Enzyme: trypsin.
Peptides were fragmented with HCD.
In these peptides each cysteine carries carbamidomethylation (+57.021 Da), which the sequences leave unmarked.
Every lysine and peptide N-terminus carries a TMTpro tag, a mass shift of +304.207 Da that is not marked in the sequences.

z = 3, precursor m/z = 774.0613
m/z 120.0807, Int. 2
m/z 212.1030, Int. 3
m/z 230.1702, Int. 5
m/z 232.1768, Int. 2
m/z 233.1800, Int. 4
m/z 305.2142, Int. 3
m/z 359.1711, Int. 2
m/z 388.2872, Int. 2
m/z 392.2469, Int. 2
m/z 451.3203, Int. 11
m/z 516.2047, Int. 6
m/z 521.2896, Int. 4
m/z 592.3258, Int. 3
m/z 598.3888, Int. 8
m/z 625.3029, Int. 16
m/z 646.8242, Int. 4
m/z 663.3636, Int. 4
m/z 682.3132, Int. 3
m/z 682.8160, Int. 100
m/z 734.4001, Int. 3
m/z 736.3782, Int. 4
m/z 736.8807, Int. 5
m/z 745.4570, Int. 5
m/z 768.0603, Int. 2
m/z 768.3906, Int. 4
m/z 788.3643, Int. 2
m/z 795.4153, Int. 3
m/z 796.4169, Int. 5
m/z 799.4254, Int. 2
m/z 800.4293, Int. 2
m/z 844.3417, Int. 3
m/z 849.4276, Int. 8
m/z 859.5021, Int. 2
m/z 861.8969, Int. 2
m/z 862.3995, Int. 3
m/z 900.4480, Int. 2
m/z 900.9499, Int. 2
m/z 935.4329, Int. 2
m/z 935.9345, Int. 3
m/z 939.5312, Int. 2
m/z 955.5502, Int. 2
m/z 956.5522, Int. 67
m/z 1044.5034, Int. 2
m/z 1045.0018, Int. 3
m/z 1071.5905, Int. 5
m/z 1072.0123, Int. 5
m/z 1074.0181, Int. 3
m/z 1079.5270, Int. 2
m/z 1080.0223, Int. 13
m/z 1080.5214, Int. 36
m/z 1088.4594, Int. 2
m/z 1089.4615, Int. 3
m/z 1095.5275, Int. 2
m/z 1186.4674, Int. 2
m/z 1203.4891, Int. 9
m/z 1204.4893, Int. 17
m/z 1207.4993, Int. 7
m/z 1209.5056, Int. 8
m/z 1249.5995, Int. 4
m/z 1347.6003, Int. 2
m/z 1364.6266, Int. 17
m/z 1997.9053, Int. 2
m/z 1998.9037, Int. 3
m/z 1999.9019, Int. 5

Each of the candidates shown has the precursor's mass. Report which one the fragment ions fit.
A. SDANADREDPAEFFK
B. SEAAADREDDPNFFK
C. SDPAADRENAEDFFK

B, i.e. SEAAADREDDPNFFK.

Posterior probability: 0.99
Identified fragments:
120.0807,imm F
212.1030,internal-PN
305.2142,whole tag
359.1711,internal-PNF
392.2469,b1+
451.3203,y1+
516.2047,internal-DRED
521.2896,b2+
592.3258,b3+
598.3888,y2+
625.3029,b9++
663.3636,b4+
682.8160,b10++
734.4001,b5+
736.3782,y9++
736.8807,y9++ isotope
745.4570,y3+
768.0603,precursor-H2O+++
768.3906,precursor-NH3+++
788.3643,b12++
849.4276,b6+
859.5021,y4+
861.8969,b13++
862.3995,b13++ isotope
900.4480,y13++
900.9499,y13++ isotope
935.4329,b14++
935.9345,b14++ isotope
939.5312,y5-NH3+
956.5522,y5+
1249.5995,b9+
1347.6003,b10-NH3+
1364.6266,b10+